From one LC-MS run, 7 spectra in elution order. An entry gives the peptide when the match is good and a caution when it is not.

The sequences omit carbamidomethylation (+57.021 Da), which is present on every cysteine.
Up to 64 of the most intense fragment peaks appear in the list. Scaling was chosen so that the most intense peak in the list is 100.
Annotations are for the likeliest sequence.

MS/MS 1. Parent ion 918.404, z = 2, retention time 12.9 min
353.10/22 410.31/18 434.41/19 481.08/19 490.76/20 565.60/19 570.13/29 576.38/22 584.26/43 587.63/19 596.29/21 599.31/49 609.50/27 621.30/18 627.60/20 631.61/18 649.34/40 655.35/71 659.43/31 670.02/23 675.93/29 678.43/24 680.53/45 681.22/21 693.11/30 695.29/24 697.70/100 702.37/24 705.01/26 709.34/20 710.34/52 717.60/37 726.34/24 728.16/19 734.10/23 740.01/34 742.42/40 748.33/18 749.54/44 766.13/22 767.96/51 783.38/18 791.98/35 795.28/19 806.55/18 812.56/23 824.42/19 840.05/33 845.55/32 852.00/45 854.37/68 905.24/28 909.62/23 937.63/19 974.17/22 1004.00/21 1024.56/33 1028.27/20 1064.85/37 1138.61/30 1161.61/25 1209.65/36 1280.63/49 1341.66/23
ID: not identified

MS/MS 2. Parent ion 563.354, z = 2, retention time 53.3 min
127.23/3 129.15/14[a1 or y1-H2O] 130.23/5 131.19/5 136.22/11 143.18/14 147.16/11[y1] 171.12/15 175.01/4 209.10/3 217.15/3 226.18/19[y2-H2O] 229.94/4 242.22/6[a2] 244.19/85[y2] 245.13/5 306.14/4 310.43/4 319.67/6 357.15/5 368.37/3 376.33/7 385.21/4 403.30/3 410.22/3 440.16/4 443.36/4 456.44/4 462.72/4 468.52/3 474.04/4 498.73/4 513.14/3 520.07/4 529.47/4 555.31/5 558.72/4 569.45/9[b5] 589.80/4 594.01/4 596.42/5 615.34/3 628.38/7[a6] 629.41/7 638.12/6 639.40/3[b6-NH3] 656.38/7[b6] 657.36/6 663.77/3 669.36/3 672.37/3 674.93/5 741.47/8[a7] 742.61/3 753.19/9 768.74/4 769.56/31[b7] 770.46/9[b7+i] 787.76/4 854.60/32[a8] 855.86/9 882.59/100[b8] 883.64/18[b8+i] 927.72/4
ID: RLGIESIIPK
Reliability: probable
Theoretical neutral mass: 1124.6917 Da; Source protein: Energy-dependent translational throttle protein EttA (ettA, A0A1S1P0Y7)

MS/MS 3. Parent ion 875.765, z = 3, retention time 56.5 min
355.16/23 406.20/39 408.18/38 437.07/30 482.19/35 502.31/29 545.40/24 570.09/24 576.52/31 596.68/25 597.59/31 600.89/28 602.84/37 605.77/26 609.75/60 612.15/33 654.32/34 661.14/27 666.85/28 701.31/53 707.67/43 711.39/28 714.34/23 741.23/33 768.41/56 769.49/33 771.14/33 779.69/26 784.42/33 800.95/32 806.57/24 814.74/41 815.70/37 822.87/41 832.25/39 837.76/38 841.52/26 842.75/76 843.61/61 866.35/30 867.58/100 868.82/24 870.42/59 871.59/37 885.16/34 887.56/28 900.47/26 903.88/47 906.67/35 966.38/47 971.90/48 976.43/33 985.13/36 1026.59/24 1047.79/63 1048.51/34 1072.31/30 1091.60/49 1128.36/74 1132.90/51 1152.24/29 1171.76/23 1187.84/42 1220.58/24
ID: not identified

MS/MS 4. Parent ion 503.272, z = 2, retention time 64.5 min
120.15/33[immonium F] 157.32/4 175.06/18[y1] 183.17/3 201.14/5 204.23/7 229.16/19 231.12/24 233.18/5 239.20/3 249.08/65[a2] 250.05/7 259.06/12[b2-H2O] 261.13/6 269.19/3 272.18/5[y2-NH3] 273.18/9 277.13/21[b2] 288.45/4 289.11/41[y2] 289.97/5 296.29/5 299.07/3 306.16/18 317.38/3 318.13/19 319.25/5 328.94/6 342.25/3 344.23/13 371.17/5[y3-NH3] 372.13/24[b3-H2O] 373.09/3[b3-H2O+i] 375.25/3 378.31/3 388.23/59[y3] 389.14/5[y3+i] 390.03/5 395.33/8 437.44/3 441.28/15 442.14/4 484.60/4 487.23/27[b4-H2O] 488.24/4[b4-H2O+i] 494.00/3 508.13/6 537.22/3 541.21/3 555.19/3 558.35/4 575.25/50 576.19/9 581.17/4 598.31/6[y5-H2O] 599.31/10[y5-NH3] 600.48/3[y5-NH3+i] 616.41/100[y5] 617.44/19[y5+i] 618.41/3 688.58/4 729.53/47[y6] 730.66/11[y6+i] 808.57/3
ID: EFLDLVNR
Reliability: probable
Theoretical neutral mass: 1004.5291 Da

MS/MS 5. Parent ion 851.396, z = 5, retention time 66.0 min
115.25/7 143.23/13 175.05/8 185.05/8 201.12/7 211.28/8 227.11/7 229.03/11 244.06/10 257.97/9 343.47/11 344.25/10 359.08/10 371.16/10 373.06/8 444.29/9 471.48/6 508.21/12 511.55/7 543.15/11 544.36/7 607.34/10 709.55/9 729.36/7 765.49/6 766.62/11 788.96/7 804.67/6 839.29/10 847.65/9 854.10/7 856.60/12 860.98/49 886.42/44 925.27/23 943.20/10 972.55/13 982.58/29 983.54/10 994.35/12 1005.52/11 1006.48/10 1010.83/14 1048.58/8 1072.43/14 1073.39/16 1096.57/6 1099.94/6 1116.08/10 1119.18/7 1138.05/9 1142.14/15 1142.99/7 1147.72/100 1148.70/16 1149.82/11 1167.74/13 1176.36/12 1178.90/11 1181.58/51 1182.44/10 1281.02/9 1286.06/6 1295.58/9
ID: no reliable match

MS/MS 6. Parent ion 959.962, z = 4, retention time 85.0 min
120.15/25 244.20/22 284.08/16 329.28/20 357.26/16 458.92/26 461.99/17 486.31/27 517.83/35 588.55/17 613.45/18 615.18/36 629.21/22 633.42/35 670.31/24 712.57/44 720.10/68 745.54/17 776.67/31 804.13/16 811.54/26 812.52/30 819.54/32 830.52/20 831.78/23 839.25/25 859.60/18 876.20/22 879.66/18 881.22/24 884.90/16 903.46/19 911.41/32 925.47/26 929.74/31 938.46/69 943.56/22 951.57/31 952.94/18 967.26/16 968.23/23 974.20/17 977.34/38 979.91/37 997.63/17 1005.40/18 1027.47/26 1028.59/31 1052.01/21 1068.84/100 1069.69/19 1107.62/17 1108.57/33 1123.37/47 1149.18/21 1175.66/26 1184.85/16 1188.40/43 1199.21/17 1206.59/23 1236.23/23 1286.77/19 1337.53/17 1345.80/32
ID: unknown

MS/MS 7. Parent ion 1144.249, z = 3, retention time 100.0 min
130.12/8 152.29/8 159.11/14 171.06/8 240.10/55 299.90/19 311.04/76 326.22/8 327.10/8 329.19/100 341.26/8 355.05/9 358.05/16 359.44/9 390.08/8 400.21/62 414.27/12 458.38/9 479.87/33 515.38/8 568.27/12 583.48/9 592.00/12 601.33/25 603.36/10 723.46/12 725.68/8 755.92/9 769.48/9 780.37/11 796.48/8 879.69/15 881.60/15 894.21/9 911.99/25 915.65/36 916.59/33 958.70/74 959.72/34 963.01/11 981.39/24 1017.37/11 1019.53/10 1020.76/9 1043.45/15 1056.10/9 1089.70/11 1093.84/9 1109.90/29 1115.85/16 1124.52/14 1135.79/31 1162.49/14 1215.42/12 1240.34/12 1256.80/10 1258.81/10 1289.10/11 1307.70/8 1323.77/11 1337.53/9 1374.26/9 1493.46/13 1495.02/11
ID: no confident match

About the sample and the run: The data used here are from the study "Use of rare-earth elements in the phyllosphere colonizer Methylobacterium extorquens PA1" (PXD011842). The biological source of the sample is Methylorubrum extorquens PA1. The sample: strain: PA1; material: bacterial cells. Proteolysis was carried out with trypsin. Instrument used: Orbitrap Fusion. Fragmentation used: HCD. Fragment masses are of low resolution, good to about 0.5 m/z.